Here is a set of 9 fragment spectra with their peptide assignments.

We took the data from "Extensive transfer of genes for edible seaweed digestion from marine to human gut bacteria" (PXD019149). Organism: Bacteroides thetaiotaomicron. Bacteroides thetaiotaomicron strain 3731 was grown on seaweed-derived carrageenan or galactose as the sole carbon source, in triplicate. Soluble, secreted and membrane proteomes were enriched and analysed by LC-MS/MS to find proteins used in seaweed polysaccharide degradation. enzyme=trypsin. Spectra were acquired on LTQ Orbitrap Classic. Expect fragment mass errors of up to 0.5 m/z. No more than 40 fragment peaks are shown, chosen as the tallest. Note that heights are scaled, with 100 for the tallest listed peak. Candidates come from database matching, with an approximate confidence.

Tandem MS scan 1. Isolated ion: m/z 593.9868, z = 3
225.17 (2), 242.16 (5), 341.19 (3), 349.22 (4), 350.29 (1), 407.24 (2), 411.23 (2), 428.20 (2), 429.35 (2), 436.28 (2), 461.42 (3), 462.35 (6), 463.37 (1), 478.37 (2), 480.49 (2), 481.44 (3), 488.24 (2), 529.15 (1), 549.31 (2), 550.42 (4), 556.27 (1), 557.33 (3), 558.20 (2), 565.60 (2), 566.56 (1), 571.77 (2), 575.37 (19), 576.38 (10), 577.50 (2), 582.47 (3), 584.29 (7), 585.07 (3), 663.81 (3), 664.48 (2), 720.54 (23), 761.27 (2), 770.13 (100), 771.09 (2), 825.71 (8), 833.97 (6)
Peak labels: 663.81 -> y11(2+), 720.54 -> y12(2+), 770.13 -> y13(2+), 833.97 -> y14(2+), 242.16 -> b2, 341.19 -> b3, 575.37 -> y5-NH3, 225.17 -> b2-NH3, 549.31 -> b5-H2O, 557.33 -> b9-H2O(2+)
Hits: {"IQVILNTWYGGEMKK": "very likely, 90%"}
Precursor mass error: -0.2 ppm
Matched intensity: 66%
Taxon: Bacteroides thetaiotaomicron
Residues the ladder does not order: L5-K15

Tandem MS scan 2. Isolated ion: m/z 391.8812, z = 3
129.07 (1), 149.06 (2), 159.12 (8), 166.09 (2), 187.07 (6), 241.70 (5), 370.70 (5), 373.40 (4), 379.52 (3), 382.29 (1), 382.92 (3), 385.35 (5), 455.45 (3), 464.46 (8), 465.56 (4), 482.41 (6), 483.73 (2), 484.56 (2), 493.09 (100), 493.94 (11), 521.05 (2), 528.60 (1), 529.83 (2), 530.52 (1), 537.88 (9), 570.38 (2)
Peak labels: 385.35 -> y3, 482.41 -> y4, 241.70 -> y4(2+), 537.88 -> y9(2+), 455.45 -> y8-H2O(2+)
Hits: {"VM(ox)ETSKPPIR": "very likely, 90%"}
Precursor mass error: -0.5 ppm
Matched intensity: 14%
Taxon: Bacteroides thetaiotaomicron
Residues the ladder does not order: M2-K6, P8-R10

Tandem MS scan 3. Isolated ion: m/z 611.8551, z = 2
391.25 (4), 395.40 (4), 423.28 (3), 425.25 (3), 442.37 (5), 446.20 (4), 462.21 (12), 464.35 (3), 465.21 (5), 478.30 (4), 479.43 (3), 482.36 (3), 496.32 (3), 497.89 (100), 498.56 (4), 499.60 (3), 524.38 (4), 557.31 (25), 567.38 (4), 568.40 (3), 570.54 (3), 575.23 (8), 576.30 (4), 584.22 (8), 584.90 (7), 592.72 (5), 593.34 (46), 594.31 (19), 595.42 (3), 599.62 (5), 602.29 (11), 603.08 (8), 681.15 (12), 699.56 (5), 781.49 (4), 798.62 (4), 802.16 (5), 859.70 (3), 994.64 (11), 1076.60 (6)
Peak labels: 442.37 -> y4, 570.54 -> y5, 699.56 -> y6, 798.62 -> y7, 994.64 -> y9, 497.89 -> y9(2+), 524.38 -> b5, 1076.60 -> b10
Hits: {"VEPVVEQPVVK": "near certain, 99%"}
Precursor mass error: -1.0 ppm
Matched intensity: 37%
Taxon: Bacteroides thetaiotaomicron
Residues the ladder does not order: V1-E2, P3-V4, P8-V10

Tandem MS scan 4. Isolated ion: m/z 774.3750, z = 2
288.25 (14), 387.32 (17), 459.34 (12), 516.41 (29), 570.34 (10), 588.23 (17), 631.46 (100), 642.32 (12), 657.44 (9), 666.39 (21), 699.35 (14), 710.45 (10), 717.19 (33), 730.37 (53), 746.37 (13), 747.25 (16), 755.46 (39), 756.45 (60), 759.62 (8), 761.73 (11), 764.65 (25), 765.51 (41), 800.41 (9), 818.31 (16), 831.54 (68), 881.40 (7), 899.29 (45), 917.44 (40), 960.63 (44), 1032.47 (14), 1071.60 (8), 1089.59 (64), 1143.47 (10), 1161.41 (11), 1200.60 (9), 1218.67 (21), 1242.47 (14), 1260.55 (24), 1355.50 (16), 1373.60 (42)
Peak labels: 288.25 -> y2, 387.32 -> y3, 516.41 -> y4, 631.46 -> y5, 730.37 -> y6, 831.54 -> y7, 960.63 -> y8, 1089.59 -> y9, 1218.67 -> y10, 666.39 -> y11(2+), 459.34 -> b4, 588.23 -> b5, 717.19 -> b6, 818.31 -> b7, 917.44 -> b8, 1032.47 -> b9, 1161.41 -> b10, 1260.55 -> b11, 1373.60 -> b12, 1071.60 -> y9-H2O, 1200.60 -> y10-H2O, 657.44 -> y11-H2O(2+), 570.34 -> b5-H2O, 699.35 -> b6-H2O, 800.41 -> b7-H2O, 899.29 -> b8-H2O, 1143.47 -> b10-H2O, 1242.47 -> b11-H2O, 1355.50 -> b12-H2O, 765.51 -> precursor-H2O(2+)
Hits: {"TDLEEETVDEVIR": "near certain, 99%"}
Precursor mass error: -0.5 ppm
Matched intensity: 80%
Taxon: Bacteroides thetaiotaomicron
Residues the ladder does not order: T1-D2

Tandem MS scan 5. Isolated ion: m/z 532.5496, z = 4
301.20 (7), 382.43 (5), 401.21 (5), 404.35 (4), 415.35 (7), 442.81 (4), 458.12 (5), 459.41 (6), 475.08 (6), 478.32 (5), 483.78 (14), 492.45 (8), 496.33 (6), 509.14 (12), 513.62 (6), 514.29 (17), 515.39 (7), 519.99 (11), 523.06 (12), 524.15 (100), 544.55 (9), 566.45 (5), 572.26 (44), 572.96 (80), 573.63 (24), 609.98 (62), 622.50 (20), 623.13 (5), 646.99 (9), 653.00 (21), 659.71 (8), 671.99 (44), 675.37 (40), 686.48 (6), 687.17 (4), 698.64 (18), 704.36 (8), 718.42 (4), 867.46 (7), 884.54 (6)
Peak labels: 718.42 -> y6, 459.41 -> y8(2+), 509.14 -> y9(2+), 544.55 -> y10(2+), 572.96 -> y11(2+), 622.50 -> y12(2+), 686.48 -> y13(2+), 572.26 -> y16(3+), 609.98 -> y17(3+), 653.00 -> y18(3+), 671.99 -> y19(3+), 301.20 -> b3, 884.54 -> b8, 442.81 -> b8(2+), 492.45 -> b9(2+), 496.33 -> b5-NH3, 867.46 -> b8-NH3
Hits: {"NGEIVDKQVGAVAKPVFVEK": "near certain, 99%"}
Precursor mass error: -2.0 ppm
Matched intensity: 52%
Taxon: Bacteroides thetaiotaomicron
Residues the ladder does not order: V5-K7, A13-K14, P15-K20

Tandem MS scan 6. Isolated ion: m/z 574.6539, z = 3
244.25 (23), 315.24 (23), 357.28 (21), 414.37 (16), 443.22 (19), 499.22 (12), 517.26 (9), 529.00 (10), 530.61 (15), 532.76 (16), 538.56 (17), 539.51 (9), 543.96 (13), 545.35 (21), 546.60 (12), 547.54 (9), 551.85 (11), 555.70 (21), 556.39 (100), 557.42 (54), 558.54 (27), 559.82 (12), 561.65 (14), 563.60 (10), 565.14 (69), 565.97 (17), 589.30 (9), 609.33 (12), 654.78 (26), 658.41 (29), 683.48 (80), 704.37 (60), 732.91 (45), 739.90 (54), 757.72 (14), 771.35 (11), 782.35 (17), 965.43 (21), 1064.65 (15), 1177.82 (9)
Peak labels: 244.25 -> y2, 315.24 -> y3, 414.37 -> y4, 545.35 -> y5, 658.41 -> y6, 683.48 -> y13(2+), 732.91 -> y14(2+), 782.35 -> y15(2+), 357.28 -> b4, 965.43 -> b10, 1064.65 -> b11, 532.76 -> b11(2+), 1177.82 -> b12, 589.30 -> b12(2+), 654.78 -> b13(2+), 704.37 -> b14(2+), 739.90 -> b15(2+)
Hits: {"TGVVPPADIDVIMVAPK": "near certain, 99%"}
Precursor mass error: -2.0 ppm
Matched intensity: 49%
Taxon: Bacteroides thetaiotaomicron
Residues the ladder does not order: T1-G2, P5-D10, P16-K17

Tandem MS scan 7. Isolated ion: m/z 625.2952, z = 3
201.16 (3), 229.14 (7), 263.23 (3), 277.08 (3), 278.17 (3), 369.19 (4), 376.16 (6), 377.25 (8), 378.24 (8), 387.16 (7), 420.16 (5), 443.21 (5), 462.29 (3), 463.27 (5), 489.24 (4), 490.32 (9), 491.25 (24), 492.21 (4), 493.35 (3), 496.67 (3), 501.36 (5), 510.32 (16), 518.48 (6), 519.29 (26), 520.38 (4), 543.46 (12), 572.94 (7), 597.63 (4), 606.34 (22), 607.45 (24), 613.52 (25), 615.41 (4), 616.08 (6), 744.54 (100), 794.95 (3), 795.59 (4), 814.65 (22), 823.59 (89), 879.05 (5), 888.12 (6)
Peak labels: 572.94 -> y10(2+), 744.54 -> y13(2+), 794.95 -> y14(2+), 823.59 -> y15(2+), 888.12 -> y16(2+), 229.14 -> b2, 387.16 -> b4, 615.41 -> b6, 443.21 -> y4-NH3, 814.65 -> y15-H2O(2+), 369.19 -> b4-H2O, 201.16 -> a2, 543.46 -> y15-H2O(3+) or y5-H2O
Hits: {"VEGTPMDFTTPHTVGER": "very likely, 90%"}
Precursor mass error: -2.0 ppm
Matched intensity: 53%
Taxon: Bacteroides thetaiotaomicron
Residues the ladder does not order: P5-M6, F8-R17

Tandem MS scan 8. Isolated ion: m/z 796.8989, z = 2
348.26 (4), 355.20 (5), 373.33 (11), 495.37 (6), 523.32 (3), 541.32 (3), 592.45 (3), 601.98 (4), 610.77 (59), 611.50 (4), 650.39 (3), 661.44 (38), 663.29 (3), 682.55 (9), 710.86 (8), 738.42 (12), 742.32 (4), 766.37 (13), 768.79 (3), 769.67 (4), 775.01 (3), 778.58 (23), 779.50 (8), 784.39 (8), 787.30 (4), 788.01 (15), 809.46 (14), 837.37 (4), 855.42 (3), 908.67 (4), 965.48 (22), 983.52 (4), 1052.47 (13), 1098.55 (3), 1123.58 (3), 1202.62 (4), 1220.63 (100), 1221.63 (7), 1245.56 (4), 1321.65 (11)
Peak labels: 348.26 -> y4, 495.37 -> y5, 738.42 -> y7, 809.46 -> y8, 908.67 -> y9, 965.48 -> y10, 1052.47 -> y11, 1123.58 -> y12, 1220.63 -> y13, 610.77 -> y13(2+), 1321.65 -> y14, 661.44 -> y14(2+), 710.86 -> y15(2+), 373.33 -> b4, 541.32 -> b6, 784.39 -> b9, 855.42 -> b10, 983.52 -> b11, 1098.55 -> b12, 1245.56 -> b13, 592.45 -> y6-H2O, 1202.62 -> y13-H2O, 355.20 -> b4-H2O, 523.32 -> b6-H2O, 766.37 -> b9-H2O, 837.37 -> b10-H2O, 788.01 -> precursor-H2O(2+), 1221.63 -> y13 isotope
Hits: {"ATVTPASGVAQDFSGGK": "near certain, 99%"}
Precursor mass error: -0.6 ppm
Matched intensity: 85%
Residues the ladder does not order: A1-T2, S14-K17

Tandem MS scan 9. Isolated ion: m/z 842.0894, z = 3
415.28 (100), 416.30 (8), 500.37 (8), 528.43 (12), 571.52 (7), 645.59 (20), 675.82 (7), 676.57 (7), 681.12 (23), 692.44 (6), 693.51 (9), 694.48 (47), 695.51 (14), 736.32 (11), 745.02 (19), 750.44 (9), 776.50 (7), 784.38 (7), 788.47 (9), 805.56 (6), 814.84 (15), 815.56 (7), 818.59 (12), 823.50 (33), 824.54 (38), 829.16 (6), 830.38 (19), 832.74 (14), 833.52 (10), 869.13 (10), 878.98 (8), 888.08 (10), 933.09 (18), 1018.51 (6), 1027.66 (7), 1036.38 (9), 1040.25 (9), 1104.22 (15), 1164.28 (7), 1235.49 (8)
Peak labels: 693.51 -> y6, 750.44 -> y7, 645.59 -> y13(2+), 681.12 -> y14(2+), 745.02 -> y15(2+), 818.59 -> y16(2+), 869.13 -> y17(2+), 933.09 -> y18(2+), 1040.25 -> y20(2+), 788.47 -> b7, 1036.38 -> b9, 1235.49 -> b11, 888.08 -> b17(2+), 1104.22 -> b21(2+), 676.57 -> y6-NH3, 1018.51 -> b9-H2O, 878.98 -> b17-H2O(2+)
Hits: {"MNTVDVQTFQAPNSGALGYVLNGK": "very likely, 90%"}
Precursor mass error: +1.4 ppm
Matched intensity: 33%
Residues the ladder does not order: M1-V4, D5-V6, P12-L17, Y19-L21, N22-K24